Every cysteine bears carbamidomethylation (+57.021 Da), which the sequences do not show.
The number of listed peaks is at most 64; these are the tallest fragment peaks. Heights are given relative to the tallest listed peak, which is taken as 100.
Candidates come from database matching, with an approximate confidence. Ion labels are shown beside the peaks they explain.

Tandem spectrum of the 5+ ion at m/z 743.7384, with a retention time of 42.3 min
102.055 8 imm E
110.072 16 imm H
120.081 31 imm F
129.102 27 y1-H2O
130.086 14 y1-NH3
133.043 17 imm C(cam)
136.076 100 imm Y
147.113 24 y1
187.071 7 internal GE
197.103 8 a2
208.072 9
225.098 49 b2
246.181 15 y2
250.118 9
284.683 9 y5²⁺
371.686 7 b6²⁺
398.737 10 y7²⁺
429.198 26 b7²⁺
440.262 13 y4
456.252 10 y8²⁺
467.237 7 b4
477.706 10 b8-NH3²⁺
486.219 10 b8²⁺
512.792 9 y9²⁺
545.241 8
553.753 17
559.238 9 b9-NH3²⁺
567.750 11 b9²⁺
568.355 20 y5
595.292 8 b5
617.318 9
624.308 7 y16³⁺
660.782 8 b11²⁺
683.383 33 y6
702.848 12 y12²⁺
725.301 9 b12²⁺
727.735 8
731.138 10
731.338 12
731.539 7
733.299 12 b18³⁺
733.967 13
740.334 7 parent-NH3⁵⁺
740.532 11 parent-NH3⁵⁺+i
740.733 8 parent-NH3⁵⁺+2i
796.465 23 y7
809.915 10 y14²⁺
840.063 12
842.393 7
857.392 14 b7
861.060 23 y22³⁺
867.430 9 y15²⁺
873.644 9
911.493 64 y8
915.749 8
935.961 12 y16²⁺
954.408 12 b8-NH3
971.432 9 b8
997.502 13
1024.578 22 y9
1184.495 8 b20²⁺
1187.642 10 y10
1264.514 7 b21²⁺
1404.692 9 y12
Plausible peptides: {"SHNKQFDNYGEEFTM(+15.99)HDTIGCYLDIDKGHVK": "99%"}
Precursor mass error: +1.1 ppm
Intensity explained: 84%
Bond coverage: 24 of 30
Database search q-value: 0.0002
Protein: ATP-dependent RNA helicase DDX1 (DDX1, Q92499)
Location: 174-204
Neutral mass: 3713.656 Da
Order taken from the database: S1-H2, N3-K4, G10-E11, F13-M15, G28-H29

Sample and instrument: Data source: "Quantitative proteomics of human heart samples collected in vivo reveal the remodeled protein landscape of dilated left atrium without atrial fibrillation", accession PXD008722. Sample origin: Homo sapiens. Enzymatic digestion was performed using trypsin. Which instrument and fragmentation? Q Exactive and HCD.